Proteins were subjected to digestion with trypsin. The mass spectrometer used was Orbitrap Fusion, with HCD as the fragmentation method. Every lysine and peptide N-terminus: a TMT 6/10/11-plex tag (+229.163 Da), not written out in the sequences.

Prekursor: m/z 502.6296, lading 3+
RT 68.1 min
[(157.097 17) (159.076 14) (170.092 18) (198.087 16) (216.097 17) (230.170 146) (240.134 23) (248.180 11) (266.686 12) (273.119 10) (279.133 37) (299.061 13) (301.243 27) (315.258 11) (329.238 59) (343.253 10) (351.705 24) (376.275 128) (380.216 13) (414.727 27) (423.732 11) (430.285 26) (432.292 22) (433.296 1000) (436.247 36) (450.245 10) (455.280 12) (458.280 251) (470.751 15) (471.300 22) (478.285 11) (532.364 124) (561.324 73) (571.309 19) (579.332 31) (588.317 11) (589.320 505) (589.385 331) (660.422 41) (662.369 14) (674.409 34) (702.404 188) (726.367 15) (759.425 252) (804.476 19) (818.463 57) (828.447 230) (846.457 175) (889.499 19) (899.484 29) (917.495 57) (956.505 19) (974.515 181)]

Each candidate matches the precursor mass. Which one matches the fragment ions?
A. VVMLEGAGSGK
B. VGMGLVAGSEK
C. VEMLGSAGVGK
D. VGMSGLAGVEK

It is C, VEMLGSAGVGK.

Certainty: 0.99
Fragment assignments: 376.275 [y1], 433.296 [y2], 532.364 [y3], 266.686 [y3^2+], 589.385 [y4], 660.422 [y5], 804.476 [y7], 329.238 [b1], 458.280 [b2], 589.320 [b3], 702.404 [b4], 759.425 [b5], 846.457 [b6], 917.495 [b7], 974.515 [b8], 571.309 [b3-H2O], 828.447 [b6-H2O], 899.484 [b7-H2O], 956.505 [b8-H2O], 301.243 [a1], 430.285 [a2], 561.324 [a3], 674.409 [a4], 818.463 [a6], 889.499 [a7], 157.097 [int. GV], 159.076 [int. SA], 198.087 [int. GSA-H2O], 216.097 [int. GSA], 273.119 [int. GSAG], 230.170 [whole tag]